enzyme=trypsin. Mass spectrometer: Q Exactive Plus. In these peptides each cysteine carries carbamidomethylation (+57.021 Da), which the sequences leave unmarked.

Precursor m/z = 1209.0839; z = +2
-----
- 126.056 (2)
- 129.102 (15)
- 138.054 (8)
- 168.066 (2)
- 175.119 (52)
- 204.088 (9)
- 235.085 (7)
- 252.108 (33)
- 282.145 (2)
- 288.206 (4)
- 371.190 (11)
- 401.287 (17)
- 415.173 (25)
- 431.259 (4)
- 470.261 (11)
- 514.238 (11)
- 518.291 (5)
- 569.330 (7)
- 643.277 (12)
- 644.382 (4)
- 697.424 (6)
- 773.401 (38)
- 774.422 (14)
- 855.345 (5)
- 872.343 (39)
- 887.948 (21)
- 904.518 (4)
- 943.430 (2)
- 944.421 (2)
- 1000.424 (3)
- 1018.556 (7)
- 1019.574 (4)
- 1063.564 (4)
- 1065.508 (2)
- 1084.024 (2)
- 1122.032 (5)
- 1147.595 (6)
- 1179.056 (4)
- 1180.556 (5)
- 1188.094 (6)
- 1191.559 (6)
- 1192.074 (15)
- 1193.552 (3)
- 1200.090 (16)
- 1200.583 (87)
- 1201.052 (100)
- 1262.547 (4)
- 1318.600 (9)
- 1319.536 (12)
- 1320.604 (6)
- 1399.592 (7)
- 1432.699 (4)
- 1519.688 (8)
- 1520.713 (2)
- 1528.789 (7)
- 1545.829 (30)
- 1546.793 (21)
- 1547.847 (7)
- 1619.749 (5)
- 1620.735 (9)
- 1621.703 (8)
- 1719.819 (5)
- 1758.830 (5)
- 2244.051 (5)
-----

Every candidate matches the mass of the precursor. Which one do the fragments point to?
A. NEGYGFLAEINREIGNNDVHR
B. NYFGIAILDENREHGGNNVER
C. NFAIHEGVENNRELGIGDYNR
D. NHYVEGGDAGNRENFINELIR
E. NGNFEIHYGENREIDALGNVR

D. Tally of matched b and y ions: 2 for A, 2 for B, 2 for C, 19 for D and 2 for E.

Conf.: 0.99
Assignments:
- precursor-17^2, 1200.583
- y1, 175.119
- b8, 872.343
- y13^2, 773.401
- b2, 252.108
- y13, 1545.829
- b3, 415.173
- y16^2, 887.948
- y3, 401.287
- precursor-18^2, 1200.090
- b5, 643.277
- b4, 514.238
- internal-INEL, 470.261
- y8, 1018.556
- b2-17, 235.085
- y13-17, 1528.789
- b13, 1399.592
- y9, 1147.595
- b20^2, 1122.032
- y2, 288.206
- y7, 904.518
- y5, 644.382
- b10, 1000.424
- b17^2, 944.421